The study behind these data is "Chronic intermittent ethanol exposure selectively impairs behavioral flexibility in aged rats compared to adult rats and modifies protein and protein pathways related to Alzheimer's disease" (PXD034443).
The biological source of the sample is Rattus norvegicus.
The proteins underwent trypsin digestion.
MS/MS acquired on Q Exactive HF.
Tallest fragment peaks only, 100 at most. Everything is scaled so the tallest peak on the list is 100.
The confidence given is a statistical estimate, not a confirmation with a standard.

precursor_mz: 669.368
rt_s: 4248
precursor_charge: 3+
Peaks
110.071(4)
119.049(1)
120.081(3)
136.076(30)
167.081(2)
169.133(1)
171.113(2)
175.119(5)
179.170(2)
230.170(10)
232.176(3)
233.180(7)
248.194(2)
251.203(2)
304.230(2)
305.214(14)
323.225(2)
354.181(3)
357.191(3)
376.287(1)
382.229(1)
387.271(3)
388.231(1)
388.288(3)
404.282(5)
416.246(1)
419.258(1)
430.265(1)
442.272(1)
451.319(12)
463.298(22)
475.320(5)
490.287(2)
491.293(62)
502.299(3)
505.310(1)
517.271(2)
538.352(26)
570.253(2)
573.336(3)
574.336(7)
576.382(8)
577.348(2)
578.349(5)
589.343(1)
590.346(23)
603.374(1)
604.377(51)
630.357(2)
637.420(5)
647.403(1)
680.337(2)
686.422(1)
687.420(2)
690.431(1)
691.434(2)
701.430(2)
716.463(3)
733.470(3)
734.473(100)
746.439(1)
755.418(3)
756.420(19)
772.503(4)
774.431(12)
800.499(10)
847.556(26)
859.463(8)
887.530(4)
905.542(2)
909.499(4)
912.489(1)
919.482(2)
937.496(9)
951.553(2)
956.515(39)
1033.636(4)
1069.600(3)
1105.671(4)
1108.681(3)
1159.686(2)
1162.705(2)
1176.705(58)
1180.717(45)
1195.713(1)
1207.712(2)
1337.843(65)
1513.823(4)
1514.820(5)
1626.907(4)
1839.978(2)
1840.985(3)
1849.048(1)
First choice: (tmtpro)-VADPSYLPTQQDVLR [0.99]
Chemical formula: C83[13C]7H145N21[15N]2O28; Calculated monoisotopic mass: 2005.0805 Da; Cleavages seen: 11 of 14; Measured neutral mass: 2005.082 Da; Order taken from the database: P4-S5, T9-Q10, V13-L14
Peak labels: y8 (956.515) | immonium Y (136.076) | b3 (590.346) | b5-18 (756.420) | tag ion (305.214) | b5 (774.431) | b6 (937.496) | y7 (859.463) | b1 (404.282) | b2 (475.320) | y1 (175.119) | a6 (909.499) | y3 (387.271) | y4 (502.299) | y9 (1069.600) | y5 (630.357) | PTQQD internal (570.253) | b6-18 (919.482) | a5 (746.439) | a1 (376.287)